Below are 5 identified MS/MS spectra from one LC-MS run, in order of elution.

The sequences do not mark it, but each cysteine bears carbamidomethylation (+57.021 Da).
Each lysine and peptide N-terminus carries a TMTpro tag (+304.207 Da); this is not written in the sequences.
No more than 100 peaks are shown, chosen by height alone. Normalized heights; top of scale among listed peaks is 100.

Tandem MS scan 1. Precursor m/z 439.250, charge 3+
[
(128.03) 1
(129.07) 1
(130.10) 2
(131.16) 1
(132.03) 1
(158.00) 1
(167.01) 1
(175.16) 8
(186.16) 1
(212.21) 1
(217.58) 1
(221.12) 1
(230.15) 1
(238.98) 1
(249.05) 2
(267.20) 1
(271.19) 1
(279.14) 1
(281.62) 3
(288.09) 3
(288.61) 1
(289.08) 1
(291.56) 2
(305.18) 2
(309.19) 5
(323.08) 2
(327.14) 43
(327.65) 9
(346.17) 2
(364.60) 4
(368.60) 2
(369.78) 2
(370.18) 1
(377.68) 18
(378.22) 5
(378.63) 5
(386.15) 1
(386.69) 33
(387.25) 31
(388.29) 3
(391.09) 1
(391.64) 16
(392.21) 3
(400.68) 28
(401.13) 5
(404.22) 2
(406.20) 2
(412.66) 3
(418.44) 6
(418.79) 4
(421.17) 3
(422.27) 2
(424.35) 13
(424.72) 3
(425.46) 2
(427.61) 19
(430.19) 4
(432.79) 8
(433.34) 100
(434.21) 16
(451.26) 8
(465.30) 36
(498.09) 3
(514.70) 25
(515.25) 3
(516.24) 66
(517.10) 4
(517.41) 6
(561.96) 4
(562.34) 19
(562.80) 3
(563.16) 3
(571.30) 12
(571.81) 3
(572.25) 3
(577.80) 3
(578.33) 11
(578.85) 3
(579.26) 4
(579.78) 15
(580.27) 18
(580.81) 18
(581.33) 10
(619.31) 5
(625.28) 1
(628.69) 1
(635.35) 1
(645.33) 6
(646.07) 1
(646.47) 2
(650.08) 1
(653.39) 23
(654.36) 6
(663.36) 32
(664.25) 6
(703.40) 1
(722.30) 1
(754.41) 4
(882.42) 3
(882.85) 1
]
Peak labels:
175.16 → y1 +R
387.25 → y3 +VI
516.24 → y4 +E
653.39 → y5 +H
327.14 → y5^2
754.41 → y6 +T
377.68 → y6^2
882.42 → y7 +Q
562.34 → b2 +EQ
663.36 → b3 +T
400.68 → b4^2 +H
465.30 → b5^2 +E
514.70 → b6^2 +V
571.30 → b7^2 +I
645.33 → b3-H2O
391.64 → b4-H2O^2
433.34 → precursor-H2O^3
388.29 → y3 isotope
517.10 → y4 isotope
654.36 → y5 isotope
664.25 → b3 isotope
Candidate sequences:
#1 EQTHEVIR | 0.99

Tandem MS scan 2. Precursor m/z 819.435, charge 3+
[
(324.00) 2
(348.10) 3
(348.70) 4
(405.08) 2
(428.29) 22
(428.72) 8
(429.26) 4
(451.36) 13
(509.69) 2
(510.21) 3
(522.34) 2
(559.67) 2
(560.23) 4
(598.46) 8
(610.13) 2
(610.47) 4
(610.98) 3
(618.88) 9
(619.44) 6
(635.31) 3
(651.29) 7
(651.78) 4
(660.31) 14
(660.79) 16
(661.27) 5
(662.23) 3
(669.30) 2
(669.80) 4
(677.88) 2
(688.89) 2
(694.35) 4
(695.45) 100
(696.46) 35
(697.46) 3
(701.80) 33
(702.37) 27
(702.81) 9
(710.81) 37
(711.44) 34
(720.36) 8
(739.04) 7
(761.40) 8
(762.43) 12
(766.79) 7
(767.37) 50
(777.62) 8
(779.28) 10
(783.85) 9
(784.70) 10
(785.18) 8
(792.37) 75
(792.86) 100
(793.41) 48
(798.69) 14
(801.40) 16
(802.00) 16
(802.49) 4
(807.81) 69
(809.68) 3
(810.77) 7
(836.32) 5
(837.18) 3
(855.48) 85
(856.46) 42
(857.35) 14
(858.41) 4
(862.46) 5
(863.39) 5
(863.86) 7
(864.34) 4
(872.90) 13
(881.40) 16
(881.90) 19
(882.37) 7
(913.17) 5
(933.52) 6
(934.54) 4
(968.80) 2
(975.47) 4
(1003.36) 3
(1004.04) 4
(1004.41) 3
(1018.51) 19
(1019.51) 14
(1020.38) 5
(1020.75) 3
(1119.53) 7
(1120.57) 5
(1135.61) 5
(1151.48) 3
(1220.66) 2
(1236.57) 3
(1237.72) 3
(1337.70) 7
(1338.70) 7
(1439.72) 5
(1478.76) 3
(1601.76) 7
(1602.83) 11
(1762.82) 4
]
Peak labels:
451.36 → y1 +K
598.46 → y2 +F
695.45 → y3 +P
855.48 → y4 +C
428.29 → y4^2
1018.51 → y5 +Y
1119.53 → y6 +T
1220.66 → y7 +T
762.43 → y10^2 +SDT
761.40 → b4
862.46 → b5 +T
933.52 → b6 +A
1135.61 → b8 +SD
1236.57 → b9 +T
618.88 → b9^2
1337.70 → b10 +T
1601.76 → b12 +TY
801.40 → b12^2
881.90 → b13^2 +C
660.31 → b10-H2O^2
710.81 → b11-H2O^2
792.37 → b12-H2O^2
872.90 → b13-H2O^2 or b13-NH3^2
696.46 → y3 isotope
856.46 → y4 isotope
934.54 → b6 isotope
1019.51 → y5 isotope
1120.57 → y6 isotope
1237.72 → b9 isotope
1338.70 → b10 isotope
Candidate sequences:
#1 TELLTASDTTTYCPFK | 0.99

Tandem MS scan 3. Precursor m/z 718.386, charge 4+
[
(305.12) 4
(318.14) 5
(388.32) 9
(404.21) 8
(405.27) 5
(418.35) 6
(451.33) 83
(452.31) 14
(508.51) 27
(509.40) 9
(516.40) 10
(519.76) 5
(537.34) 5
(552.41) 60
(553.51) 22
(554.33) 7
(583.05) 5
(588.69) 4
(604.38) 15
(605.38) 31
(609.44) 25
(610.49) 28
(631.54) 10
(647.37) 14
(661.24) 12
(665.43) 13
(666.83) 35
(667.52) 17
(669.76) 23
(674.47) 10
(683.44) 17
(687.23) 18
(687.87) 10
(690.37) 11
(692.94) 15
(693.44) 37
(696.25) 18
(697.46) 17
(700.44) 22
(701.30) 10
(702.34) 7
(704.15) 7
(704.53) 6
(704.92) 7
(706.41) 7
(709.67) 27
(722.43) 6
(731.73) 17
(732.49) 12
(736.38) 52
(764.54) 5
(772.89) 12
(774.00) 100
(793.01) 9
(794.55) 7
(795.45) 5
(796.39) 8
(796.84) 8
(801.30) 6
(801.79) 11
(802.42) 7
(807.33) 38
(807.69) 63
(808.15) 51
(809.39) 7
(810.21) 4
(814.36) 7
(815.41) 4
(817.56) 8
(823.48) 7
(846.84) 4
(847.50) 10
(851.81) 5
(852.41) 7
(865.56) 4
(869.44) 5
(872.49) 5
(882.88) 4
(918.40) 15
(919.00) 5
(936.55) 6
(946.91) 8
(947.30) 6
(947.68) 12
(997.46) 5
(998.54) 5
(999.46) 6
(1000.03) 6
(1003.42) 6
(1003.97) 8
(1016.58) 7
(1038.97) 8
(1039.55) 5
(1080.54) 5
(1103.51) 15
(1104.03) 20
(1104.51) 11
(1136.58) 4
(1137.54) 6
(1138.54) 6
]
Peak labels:
451.33 → y1 +K
552.41 → y2 +T
665.43 → y3 +L
794.55 → y4 +E
865.56 → y5 +A
704.92 → y10^2
610.49 → b8^2
796.39 → b12^2
1003.97 → b16^2
1038.97 → b17^2 +A
1104.03 → b18^2 +E
647.37 → y3-H2O
872.49 → b5-H2O
452.31 → y1 isotope
553.51 → y2 isotope
795.45 → y4 isotope
Candidate sequences:
#1 HVADYTDLTAAETAELAELTK | 0.99

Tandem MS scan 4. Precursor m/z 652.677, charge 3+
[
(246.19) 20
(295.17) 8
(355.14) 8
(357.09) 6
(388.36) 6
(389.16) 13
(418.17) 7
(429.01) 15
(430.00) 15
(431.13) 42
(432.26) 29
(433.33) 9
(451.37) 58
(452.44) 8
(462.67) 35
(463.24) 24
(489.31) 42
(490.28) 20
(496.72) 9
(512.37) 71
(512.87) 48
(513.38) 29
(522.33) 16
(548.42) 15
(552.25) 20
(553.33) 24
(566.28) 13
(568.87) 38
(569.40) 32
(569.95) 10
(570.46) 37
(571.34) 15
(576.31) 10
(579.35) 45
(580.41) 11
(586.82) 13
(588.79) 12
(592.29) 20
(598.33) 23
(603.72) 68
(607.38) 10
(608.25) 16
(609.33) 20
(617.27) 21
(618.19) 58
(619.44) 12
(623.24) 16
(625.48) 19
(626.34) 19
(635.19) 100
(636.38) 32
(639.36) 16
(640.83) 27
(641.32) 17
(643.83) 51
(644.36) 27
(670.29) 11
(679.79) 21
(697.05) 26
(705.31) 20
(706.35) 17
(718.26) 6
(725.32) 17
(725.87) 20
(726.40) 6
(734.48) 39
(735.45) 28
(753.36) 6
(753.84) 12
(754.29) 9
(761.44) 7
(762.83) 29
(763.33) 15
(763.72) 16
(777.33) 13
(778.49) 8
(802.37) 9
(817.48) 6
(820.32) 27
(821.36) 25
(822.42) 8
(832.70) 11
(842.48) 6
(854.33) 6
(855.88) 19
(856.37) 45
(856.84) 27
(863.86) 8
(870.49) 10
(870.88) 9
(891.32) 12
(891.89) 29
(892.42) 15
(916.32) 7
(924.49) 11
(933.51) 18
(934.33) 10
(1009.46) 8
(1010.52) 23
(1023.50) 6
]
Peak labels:
246.19 → y2 +AR
489.31 → y4 +GW
618.19 → y5 +E
705.31 → y6 +S
820.32 → y7 +D
933.51 → y8 +L
607.38 → b4
777.33 → b6 +VA
924.49 → b7 +F
1023.50 → b8 +V
512.37 → b8^2
568.87 → b9^2 +L
734.48 → b12^2 +DSE
762.83 → b13^2 +G
856.37 → b14^2 +W
802.37 → y7-H2O
778.49 → b6 isotope
934.33 → y8 isotope
Candidate sequences:
#1 SGSAVAFVLDSEGWAR | 0.90

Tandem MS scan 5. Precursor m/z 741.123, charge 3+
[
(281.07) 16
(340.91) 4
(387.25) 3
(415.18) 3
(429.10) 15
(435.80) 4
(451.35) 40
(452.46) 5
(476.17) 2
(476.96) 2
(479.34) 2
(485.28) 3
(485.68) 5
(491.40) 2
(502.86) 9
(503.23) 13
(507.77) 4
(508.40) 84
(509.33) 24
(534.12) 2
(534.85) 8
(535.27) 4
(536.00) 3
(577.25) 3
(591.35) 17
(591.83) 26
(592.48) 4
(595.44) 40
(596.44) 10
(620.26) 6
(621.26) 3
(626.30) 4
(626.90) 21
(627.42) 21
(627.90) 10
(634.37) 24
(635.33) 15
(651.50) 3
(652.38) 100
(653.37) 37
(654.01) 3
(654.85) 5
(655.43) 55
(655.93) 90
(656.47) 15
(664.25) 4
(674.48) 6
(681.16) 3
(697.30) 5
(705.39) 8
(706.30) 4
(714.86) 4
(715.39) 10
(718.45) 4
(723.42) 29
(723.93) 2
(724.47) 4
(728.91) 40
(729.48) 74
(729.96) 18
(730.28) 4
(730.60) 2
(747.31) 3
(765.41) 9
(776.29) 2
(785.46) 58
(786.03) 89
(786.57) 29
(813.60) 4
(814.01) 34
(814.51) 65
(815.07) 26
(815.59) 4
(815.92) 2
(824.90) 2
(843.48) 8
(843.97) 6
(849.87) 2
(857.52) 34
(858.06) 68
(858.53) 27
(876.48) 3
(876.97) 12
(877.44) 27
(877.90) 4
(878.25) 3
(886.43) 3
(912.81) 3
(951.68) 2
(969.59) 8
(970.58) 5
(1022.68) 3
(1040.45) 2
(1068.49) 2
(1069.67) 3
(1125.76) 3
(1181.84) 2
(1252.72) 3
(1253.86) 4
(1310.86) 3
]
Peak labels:
451.35 → y1 +K
508.40 → y2 +G
595.44 → y3 +S
652.38 → y4 +G
765.41 → y5 +L
674.48 → b3 +QQI
1181.84 → b8
591.83 → b8^2
655.43 → b10^2 +AG
728.91 → b11^2 +F
785.46 → b12^2 +L
814.01 → b13^2 +G
857.52 → b14^2 +S
634.37 → y4-H2O
876.97 → b15-H2O^2
626.90 → y10^2 or b9^2
969.59 → y7 or b6
452.46 → y1 isotope
509.33 → y2 isotope
596.44 → y3 isotope
653.37 → y4 isotope
Candidate sequences:
#1 QQIPVVVLAGFLGSGK | 0.99

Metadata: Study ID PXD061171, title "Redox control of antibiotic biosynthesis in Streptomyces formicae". The sample under study is from Streptomyces formicae. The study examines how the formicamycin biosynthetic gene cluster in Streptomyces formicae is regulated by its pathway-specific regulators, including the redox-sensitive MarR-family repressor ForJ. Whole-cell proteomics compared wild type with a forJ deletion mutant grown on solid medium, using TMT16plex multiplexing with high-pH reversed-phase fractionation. Sample details: material: whole-cell biomass; medium: SFM agar; time: 5 days growth. Digestion of the proteins employed trypsin. Mass spectrometer: Orbitrap Eclipse. Fragmentation method: CID. MS2 resolution: low (0.5 m/z tolerance).